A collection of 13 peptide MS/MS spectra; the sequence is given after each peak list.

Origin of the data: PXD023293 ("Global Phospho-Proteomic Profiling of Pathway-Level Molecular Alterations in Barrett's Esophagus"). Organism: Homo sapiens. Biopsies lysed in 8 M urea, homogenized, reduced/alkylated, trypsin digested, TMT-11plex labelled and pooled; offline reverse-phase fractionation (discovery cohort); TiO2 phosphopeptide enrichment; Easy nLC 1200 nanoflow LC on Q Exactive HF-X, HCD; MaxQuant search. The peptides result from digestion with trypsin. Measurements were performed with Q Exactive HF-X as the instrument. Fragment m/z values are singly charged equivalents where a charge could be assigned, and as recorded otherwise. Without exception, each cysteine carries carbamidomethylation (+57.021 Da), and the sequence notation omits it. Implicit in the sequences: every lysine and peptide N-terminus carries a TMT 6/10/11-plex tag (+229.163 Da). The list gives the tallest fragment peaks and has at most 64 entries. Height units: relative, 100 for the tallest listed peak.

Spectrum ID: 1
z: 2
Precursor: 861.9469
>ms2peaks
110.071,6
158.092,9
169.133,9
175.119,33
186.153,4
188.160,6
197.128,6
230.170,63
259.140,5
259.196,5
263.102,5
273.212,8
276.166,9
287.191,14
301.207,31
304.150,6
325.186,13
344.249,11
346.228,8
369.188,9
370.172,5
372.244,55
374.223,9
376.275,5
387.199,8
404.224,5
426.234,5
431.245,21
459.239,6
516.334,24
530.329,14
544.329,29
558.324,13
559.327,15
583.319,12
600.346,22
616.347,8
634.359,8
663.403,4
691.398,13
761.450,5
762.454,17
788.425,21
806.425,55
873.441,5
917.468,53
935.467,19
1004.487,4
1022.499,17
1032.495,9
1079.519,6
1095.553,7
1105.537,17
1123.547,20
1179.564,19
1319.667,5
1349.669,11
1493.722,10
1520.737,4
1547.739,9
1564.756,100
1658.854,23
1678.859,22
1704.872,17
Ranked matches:
1) GSGIFDESTPVQTR, probability 99%
Interpreted peaks:
ion	m/z
y1-17	158.092
int(PV-28)	169.133
y1	175.119
int(PV)	197.128
whole tag	230.170
y2-17	259.140
a1	259.196
int(FD)	263.102
y2	276.166
b1	287.191
int(PVQ)	325.186
a2	346.228
b2	374.223
y3-17	387.199
y3	404.224
int(TPVQ)	426.234
b3	431.245
y8^2	459.239
a4	516.334
b4	544.329
y5-17	583.319
y5	600.346
a5	663.403
b5	691.398
y7	788.425
b6	806.425
y8	917.468
b7	935.467
b8-18	1004.487
b8	1022.499
y9	1032.495
a9	1095.553
b9-18	1105.537
b9	1123.547
y10	1179.564
b11	1319.667
y12	1349.669

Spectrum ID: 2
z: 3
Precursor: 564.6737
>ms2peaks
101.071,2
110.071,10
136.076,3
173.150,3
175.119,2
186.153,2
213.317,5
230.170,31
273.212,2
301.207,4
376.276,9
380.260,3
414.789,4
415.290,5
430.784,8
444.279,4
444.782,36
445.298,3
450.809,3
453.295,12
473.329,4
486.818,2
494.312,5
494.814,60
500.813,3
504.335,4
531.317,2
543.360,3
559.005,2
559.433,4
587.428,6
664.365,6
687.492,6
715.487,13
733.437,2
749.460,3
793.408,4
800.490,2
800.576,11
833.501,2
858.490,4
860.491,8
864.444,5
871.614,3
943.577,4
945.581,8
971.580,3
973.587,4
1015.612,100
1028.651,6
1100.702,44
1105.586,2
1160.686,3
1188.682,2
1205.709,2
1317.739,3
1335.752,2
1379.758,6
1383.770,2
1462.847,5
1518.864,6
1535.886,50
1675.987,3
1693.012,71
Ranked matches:
1) KQLAECQK, probability 90%
Interpreted peaks:
ion	m/z
immonium Q	101.071
whole tag	230.170
y1	376.276
b3^2	414.789
y2	504.335
precursor-17^3	559.005
a1	559.433
b1	587.428
y3	664.365
a2	687.492
b2	715.487
y4	793.408
a3	800.576
y5	864.444
b5	1028.651
y7	1105.586
a6	1160.686
b6	1188.682

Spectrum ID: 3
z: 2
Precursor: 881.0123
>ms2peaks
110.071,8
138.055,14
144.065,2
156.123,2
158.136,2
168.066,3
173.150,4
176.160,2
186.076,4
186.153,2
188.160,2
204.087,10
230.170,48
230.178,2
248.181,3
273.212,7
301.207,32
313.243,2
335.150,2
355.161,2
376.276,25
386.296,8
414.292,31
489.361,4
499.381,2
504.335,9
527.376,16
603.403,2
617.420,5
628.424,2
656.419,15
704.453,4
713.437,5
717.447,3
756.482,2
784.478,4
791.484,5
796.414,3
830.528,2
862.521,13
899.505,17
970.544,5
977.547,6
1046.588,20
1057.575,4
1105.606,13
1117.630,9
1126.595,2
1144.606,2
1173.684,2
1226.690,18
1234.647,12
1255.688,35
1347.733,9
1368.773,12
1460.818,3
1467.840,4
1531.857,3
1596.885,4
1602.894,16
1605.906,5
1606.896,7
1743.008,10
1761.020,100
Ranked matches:
1) AIIEGADASSLQK, probability 99%
Interpreted peaks:
ion	m/z
whole tag	230.170
a1	273.212
b1	301.207
y1	376.276
a2	386.296
b2	414.292
a3	499.381
y2	504.335
b3	527.376
y3	617.420
a4	628.424
b4	656.419
y4	704.453
b5	713.437
a6	756.482
b6	784.478
y5	791.484
y6	862.521
b7	899.505
b8	970.544
y7	977.547
b9	1057.575
y9	1105.606
b10-18	1126.595
b10	1144.606
y10	1234.647
y11	1347.733
y12	1460.818
precursor	1761.020

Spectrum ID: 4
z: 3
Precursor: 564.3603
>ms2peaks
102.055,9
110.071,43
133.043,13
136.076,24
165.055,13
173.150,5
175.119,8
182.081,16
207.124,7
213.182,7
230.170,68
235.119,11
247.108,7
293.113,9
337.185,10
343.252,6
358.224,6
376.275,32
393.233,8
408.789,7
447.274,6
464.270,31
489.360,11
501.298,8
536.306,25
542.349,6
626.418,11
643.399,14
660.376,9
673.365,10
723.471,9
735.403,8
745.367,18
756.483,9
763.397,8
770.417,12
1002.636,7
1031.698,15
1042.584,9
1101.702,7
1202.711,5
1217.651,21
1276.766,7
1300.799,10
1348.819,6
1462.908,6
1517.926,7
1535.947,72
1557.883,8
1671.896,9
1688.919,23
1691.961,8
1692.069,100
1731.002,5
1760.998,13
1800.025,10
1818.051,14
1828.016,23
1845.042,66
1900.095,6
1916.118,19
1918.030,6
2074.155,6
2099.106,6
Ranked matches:
1) LTTDKANIK, probability 90%
Interpreted peaks:
ion	m/z
whole tag	230.170
b1	343.252
y1	376.275
y2	489.360
b4	660.376
y5	1031.698
b7	1202.711
y8	1348.819

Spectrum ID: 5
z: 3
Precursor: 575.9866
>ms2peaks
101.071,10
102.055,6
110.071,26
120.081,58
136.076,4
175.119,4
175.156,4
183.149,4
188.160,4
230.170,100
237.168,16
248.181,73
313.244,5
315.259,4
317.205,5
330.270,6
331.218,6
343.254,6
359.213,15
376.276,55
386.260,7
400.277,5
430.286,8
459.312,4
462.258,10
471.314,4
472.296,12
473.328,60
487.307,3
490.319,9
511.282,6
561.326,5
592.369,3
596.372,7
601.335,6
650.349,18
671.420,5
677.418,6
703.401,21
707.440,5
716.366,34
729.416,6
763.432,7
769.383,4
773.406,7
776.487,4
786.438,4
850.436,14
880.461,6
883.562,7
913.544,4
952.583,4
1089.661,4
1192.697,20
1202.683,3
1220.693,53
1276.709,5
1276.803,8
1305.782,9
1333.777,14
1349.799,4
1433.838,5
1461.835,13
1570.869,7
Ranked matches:
1) TMLQM[+15.9949]ILCNK, probability 99%
Interpreted peaks:
ion	m/z
immonium Q	101.071
whole tag	230.170
b1	331.218
y1	376.276
b2	462.258
y2	490.319
y3	650.349
b4	703.401
y4	763.432
b5-64	786.438
b5	850.436

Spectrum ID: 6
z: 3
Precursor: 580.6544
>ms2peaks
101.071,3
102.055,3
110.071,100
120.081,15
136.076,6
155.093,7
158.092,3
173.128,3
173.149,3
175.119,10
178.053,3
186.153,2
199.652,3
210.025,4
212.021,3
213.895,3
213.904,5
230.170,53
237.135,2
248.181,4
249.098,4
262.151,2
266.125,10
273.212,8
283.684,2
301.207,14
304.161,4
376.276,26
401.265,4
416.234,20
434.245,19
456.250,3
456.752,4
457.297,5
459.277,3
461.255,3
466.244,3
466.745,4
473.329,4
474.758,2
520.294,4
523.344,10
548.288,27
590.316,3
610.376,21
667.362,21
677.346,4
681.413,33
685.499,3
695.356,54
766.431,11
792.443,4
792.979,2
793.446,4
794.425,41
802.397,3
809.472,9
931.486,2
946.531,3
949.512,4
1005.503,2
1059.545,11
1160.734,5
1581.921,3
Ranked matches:
1) SGSSFVHQASFK, probability 99%
Interpreted peaks:
ion	m/z
immonium Q	101.071
immonium H	110.071
immonium F	120.081
whole tag	230.170
int(VH)	237.135
int(HQ)	266.125
y1	376.276
y10^3	456.250
b3	461.255
b7^2	466.244
a4	520.294
y2	523.344
b4	548.288
y3	610.376
a5	667.362
b5-18	677.346
y4	681.413
b5	695.356
a6	766.431
y5-17	792.443
b6	794.425
y5	809.472
b7	931.486
y6	946.531
b8	1059.545

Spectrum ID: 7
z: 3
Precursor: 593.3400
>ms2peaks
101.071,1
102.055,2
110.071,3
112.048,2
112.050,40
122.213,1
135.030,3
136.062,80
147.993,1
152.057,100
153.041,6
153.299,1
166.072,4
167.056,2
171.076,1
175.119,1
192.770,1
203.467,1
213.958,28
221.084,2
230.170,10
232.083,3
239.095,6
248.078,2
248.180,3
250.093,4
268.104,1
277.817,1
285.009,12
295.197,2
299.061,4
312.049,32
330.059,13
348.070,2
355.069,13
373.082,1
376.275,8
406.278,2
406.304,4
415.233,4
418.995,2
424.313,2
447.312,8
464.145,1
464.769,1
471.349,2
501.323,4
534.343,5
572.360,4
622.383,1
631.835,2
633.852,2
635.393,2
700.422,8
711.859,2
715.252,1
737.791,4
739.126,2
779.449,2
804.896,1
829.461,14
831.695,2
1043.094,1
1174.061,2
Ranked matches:
1) LASAQEVAGSTSAK, probability 90%
Interpreted peaks:
ion	m/z
immonium Q	101.071
immonium E	102.055
whole tag	230.170
y1	376.275
y2	447.312
b3	501.323
y3	534.343
b4	572.360
y4	635.393
b5	700.422
y6	779.449
b6	829.461

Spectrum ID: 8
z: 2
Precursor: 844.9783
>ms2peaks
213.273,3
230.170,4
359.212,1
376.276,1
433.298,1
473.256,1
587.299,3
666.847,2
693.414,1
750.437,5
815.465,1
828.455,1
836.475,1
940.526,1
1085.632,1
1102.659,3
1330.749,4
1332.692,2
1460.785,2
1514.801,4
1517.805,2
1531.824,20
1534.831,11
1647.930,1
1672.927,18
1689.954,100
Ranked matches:
1) ENNPVRGPYGK, probability 90%
Interpreted peaks:
ion	m/z
whole tag	230.170
b1	359.212
y1	376.276
y2	433.298
b2	473.256
b3	587.299
y4	693.414
y5	750.437
y8-17	1085.632
y8	1102.659
y10	1330.749

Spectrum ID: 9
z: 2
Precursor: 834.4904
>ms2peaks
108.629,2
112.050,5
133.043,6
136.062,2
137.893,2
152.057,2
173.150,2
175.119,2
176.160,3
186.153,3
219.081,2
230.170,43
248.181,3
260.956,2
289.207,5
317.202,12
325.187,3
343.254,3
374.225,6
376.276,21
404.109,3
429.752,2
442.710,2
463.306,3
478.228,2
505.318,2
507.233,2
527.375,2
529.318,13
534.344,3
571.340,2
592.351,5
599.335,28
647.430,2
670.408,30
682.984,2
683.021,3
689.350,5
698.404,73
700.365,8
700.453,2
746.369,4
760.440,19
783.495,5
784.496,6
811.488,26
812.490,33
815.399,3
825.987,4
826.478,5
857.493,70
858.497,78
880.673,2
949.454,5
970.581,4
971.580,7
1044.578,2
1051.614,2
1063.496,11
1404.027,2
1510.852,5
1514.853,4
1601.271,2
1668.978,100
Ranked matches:
1) SGPQVIPPASEK, probability 99%
Interpreted peaks:
ion	m/z
whole tag	230.170
a1	289.207
b1	317.202
int(PQV)	325.187
b2	374.225
y1	376.276
y2	505.318
a4	571.340
y3	592.351
b4	599.335
a5	670.408
b5	698.404
y5	760.440
a6	783.495
b6	811.488
y6	857.493
y7	970.581

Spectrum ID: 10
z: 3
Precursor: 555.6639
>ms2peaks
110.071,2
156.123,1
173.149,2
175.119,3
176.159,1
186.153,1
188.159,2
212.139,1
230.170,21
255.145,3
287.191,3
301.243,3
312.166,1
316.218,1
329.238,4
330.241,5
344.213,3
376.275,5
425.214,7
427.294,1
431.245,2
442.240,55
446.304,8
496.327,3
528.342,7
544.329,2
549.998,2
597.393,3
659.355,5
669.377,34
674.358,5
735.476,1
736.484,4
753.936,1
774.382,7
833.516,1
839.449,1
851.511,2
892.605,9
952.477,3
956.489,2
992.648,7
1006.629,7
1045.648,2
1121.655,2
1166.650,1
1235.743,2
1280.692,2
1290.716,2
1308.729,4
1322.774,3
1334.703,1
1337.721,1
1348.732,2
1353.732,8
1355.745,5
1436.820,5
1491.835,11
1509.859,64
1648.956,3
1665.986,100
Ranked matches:
1) NSLDDSAKK, probability 90%
Interpreted peaks:
ion	m/z
whole tag	230.170
a1	316.218
b1	344.213
y1	376.275
b2	431.245
y4^2	446.304
b3	544.329
b4	659.355
b5	774.382
y5	1006.629
y6	1121.655

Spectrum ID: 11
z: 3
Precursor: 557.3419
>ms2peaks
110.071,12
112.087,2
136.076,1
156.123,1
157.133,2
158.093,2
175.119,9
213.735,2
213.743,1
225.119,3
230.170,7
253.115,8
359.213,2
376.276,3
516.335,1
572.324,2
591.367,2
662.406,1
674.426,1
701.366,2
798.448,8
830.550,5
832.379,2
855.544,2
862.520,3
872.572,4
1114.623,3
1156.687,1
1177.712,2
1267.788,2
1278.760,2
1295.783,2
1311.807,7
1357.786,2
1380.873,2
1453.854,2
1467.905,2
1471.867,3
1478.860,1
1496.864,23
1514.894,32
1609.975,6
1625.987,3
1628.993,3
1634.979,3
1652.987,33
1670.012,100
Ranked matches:
1) EKRPPQTLSR, probability 90%
Interpreted peaks:
ion	m/z
immonium R-17	112.087
y1-17	158.093
y1	175.119
whole tag	230.170
b1	359.213
y7	798.448
b3-17	855.544
b3	872.572
b6-17	1177.712
a7	1267.788
b7-17	1278.760
b7	1295.783
y9	1311.807
precursor	1670.012

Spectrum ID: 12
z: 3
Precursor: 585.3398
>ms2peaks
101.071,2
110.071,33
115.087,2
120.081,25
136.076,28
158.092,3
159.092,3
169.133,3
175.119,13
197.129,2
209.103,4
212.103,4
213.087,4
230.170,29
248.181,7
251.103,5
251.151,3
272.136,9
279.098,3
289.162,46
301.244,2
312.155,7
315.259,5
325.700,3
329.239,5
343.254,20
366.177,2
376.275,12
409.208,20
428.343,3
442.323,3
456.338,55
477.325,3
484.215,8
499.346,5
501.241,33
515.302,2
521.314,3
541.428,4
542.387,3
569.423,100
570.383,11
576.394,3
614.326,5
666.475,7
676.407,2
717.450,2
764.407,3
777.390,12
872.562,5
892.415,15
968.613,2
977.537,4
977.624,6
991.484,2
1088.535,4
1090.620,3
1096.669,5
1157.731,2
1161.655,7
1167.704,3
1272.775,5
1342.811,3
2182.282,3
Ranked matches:
1) LIIPPVDYLPDNR, probability 99%
Interpreted peaks:
ion	m/z
immonium Y	136.076
y1-17	158.092
int(PV-28)	169.133
y1	175.119
int(PV)	197.129
int(PD)	213.087
whole tag	230.170
int(DY-28)	251.103
y2-17	272.136
int(DY)	279.098
y2	289.162
int(PVD)	312.155
a1	315.259
b1	343.254
int(PPVD)	409.208
a2	428.343
b2	456.338
y4-17	484.215
y4	501.241
a3	541.428
b3	569.423
y5	614.326
b4	666.475
y6	777.390
y7	892.415
b7	977.624
y8	991.484
y9	1088.535

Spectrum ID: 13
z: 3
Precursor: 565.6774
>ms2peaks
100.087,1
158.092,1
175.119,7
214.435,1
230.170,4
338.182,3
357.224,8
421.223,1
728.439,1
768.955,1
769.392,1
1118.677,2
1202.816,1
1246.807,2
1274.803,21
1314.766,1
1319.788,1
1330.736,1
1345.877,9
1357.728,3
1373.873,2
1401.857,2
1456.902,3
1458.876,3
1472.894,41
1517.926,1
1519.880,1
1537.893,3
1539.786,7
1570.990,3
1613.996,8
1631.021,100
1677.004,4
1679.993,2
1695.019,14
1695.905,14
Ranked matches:
1) KKQSDVM[+15.9949]R, probability 90%
Interpreted peaks:
ion	m/z
y1-17	158.092
y1	175.119
whole tag	230.170
y3-64	357.224
y3	421.223
a5	1246.807
b5	1274.803
a6	1345.877
b6	1373.873
b7-64	1456.902
precursor	1695.019